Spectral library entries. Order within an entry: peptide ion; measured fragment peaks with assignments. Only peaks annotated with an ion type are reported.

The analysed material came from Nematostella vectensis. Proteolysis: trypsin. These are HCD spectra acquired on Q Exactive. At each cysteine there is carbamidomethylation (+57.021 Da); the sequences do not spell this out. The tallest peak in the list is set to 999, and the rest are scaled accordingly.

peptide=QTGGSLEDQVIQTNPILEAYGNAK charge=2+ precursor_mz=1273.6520
218.150:193 y2
389.215:575 y4
414.163:348 b5-NH3
527.248:332 b6-NH3
552.281:575 y5
623.316:702 y6
656.294:302 b7-NH3
752.361:523 y7
771.324:156 b8-NH3
788.346:183 b8
865.443:527 y8
899.376:244 b9-NH3
997.467:229 b10-H2O
998.446:648 b10-NH3
1015.488:245 b10
1075.581:999 y10
1110.549:153 b11-H2O
1111.543:180 b11-NH3
1128.551:231 b11
1189.624:449 y11
1264.649:410 precursor-H2O²⁺
1290.677:703 y12
1401.719:322 y13-NH3
1418.735:736 y13
1531.808:714 y14
1630.892:343 y15
1873.955:201 y17
How sure: firm

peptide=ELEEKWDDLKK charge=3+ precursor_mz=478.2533
102.056:268 a1
129.103:999 y1-H2O
130.087:215 y1-NH3
147.113:290 y1
159.092:210 imm. W
194.650:148 y3²⁺
215.139:267 a2
225.124:132 b2-H2O
243.135:40 b2
275.209:99 y2
388.293:109 y3
466.766:87 y7²⁺
472.250:51 precursor-H2O³⁺
503.319:92 y4
522.278:149 y8-H2O²⁺
586.803:218 y9-H2O²⁺
595.808:65 y9²⁺
618.350:111 y5
804.429:147 y6
How sure: firm

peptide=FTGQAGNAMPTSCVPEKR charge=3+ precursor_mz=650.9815
172.108:65 internal QA-CO
175.120:188 y1
186.089:188 internal GQ
200.104:98 internal QA
221.129:472 a2
231.114:89 b2-H2O
243.110:249 internal AGN
249.124:252 b2
257.124:58 internal GQA
265.158:60 y4²⁺
287.135:65 internal TGQ
288.137:94 b3-H2O
303.215:195 y2
314.146:107 internal GQAG
529.311:364 y4
537.278:470 y9²⁺
602.795:102 y10²⁺
628.386:75 y5
723.844:147 y13²⁺
747.349:81 b8
759.368:140 y14²⁺
788.411:128 y6
851.906:114 y16²⁺
852.410:133 y16²⁺ isotope
875.445:118 y7
976.487:90 y8
1073.544:999 y9
1204.590:97 y10
How sure: firm